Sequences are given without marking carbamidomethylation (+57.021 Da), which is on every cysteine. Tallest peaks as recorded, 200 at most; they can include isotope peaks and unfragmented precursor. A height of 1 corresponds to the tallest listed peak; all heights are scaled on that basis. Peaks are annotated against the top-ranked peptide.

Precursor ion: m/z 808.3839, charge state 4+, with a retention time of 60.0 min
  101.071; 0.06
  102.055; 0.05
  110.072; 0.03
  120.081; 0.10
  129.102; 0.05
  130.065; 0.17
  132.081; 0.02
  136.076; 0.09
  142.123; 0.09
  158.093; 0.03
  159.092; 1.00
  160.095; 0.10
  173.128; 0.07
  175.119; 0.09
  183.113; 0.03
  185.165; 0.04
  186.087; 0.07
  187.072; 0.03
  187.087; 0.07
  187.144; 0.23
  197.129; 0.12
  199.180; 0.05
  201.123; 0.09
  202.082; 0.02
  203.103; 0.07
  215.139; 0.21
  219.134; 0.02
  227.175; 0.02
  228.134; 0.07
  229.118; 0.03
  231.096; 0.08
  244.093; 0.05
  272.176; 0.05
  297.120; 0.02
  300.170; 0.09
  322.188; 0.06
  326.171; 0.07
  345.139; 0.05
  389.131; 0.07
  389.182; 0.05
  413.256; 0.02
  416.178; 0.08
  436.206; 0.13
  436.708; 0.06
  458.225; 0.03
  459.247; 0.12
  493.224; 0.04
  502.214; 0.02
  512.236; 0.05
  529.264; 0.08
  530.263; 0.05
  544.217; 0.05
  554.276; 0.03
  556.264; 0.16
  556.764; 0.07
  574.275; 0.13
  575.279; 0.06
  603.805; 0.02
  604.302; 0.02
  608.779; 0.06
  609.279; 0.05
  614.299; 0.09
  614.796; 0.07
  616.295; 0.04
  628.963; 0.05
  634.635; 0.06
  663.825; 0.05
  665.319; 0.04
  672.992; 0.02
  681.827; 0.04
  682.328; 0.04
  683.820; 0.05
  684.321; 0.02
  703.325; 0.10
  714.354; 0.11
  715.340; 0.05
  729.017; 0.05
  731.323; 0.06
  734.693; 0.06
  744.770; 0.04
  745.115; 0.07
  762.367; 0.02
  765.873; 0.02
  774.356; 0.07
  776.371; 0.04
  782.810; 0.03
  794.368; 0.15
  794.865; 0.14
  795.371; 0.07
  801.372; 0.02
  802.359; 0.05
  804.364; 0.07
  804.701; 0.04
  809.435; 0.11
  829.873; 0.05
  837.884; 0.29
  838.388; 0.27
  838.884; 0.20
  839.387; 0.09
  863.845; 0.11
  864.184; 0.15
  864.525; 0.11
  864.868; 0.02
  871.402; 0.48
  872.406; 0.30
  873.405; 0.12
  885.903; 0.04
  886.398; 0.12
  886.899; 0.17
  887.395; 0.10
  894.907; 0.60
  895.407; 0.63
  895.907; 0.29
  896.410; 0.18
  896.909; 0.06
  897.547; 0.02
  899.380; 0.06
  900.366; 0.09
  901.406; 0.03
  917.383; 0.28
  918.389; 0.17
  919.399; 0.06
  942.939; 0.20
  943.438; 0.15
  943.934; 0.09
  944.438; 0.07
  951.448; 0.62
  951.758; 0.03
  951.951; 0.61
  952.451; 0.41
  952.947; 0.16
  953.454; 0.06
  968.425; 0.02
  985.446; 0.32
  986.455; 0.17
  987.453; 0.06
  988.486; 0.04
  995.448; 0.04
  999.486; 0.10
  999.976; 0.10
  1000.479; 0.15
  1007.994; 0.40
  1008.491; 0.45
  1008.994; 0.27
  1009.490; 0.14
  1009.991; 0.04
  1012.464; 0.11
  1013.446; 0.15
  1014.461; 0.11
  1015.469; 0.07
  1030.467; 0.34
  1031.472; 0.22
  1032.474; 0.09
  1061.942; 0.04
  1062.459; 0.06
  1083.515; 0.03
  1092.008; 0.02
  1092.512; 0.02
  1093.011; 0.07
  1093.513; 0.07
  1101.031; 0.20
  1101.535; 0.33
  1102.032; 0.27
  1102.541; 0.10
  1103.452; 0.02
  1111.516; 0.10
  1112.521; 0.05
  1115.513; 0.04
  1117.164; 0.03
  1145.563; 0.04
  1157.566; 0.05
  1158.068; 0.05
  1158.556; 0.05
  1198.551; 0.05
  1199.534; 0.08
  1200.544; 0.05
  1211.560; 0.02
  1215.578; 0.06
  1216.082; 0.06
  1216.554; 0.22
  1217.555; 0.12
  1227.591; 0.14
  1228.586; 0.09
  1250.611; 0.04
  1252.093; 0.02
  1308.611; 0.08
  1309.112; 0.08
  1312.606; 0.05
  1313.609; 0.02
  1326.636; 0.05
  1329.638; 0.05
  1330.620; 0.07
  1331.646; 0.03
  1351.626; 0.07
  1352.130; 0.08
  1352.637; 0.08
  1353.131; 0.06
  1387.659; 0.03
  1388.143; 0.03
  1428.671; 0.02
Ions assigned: 985.45 is y_8, 493.22 is y_8²⁺, 1227.59 is y_10, 614.30 is y_10²⁺, 1326.64 is y_11, 663.83 is y_11²⁺, 714.35 is y_12²⁺, 794.37 is y_13²⁺, 837.88 is y_14²⁺, 894.91 is y_15²⁺, 951.45 is y_16²⁺, 634.64 is y_16³⁺, 1007.99 is y_17²⁺, 1101.03 is y_18²⁺, 1157.57 is y_19²⁺, 1250.61 is y_21²⁺, 1351.63 is y_23²⁺, 215.14 is b_2, 458.23 is b_4, 529.26 is b_5, 616.30 is b_6, 731.32 is b_7, 802.36 is b_8, 917.38 is b_9, 1030.47 is b_10, 1216.55 is b_11, 1329.64 is b_12, 556.26 is y_4-NH3, 968.43 is y_8-NH3, 885.90 is y_15-H2O²⁺, 886.40 is y_15-NH3²⁺, 942.94 is y_16-NH3²⁺, 999.49 is y_17-NH3²⁺, 1092.01 is y_18-H2O²⁺, 197.13 is b_2-H2O, 326.17 is b_3-H2O, 512.24 is b_5-NH3, 899.38 is b_9-H2O, 900.37 is b_9-NH3, 1012.46 is b_10-H2O, 1013.45 is b_10-NH3, 1198.55 is b_11-H2O, 1199.53 is b_11-NH3, 1312.61 is b_12-NH3, 187.14 is a_2, 703.33 is a_7, 774.36 is a_8, 158.09 is internal NA-CO, 173.13 is internal TV-CO, 183.11 is internal TV-H2O, 186.09 is internal NA, 187.07 is internal DA, 199.18 is internal LL-CO, 201.12 is internal TV, 202.08 is internal NS, 203.10 is internal TE-CO, 227.18 is internal LL, 228.13 is internal LN, 229.12 is internal DL, 231.10 is internal TE, 244.09 is internal EN, 272.18 is internal LW-CO, 300.17 is internal LW, 345.14 is internal TEN, 389.13 is internal SDAD, 413.26 is internal LWL, 416.18 is internal TENA, 102.06 is immonium E, 110.07 is immonium H, 120.08 is immonium F, 159.09 is immonium W, 160.10 is immonium W M+1, 530.26 is b_5 M+1, 614.80 is y_10²⁺ M+1, 794.87 is y_13²⁺ M+1, 795.37 is y_13²⁺ M+2, 838.39 is y_14²⁺ M+1, 838.88 is y_14²⁺ M+2, 839.39 is y_14²⁺ M+3, 886.90 is y_15-NH3²⁺ M+1, 887.40 is y_15-NH3²⁺ M+2, 895.41 is y_15²⁺ M+1, 895.91 is y_15²⁺ M+2, 896.41 is y_15²⁺ M+3, 918.39 is b_9 M+1, 919.40 is b_9 M+2, 943.44 is y_16-NH3²⁺ M+1, 943.93 is y_16-NH3²⁺ M+2, 944.44 is y_16-NH3²⁺ M+3, 951.95 is y_16²⁺ M+1, 952.45 is y_16²⁺ M+2, 952.95 is y_16²⁺ M+3, 986.46 is y_8 M+1, 987.45 is y_8 M+2, 1008.49 is y_17²⁺ M+1, 1008.99 is y_17²⁺ M+2, 1009.49 is y_17²⁺ M+3, 1031.47 is b_10 M+1, 1032.47 is b_10 M+2, 1092.51 is y_18-H2O²⁺ M+1, 1101.54 is y_18²⁺ M+1, 1102.03 is y_18²⁺ M+2, 1102.54 is y_18²⁺ M+3, 1158.07 is y_19²⁺ M+1, 1200.54 is b_11-NH3 M+1, 1217.56 is b_11 M+1, 1228.59 is y_10 M+1, 1313.61 is b_12-NH3 M+1, 1352.13 is y_23²⁺ M+1, 1352.64 is y_23²⁺ M+2, 1353.13 is y_23²⁺ M+3
Peptide: ITENASDADLWLLNSCTVKNPAEDHFRN
Match confidence: very strong
Competing matches: none
Mass error: -1.0 ppm
Species: Homo sapiens

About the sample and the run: Origin (species): Homo sapiens. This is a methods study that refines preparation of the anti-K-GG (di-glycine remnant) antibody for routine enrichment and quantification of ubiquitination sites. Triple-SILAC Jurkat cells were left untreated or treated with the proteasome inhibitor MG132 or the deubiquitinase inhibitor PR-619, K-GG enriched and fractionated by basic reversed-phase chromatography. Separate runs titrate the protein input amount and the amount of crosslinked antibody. Sample details: strain: Jurkat; extract: K-GG peptide immunoprecipitation; method: SILAC triple labelling (light/medium/heavy), basic reversed-phase fractionation; fraction: basic reversed-phase fraction 1. MS2 fragmentation method: HCD.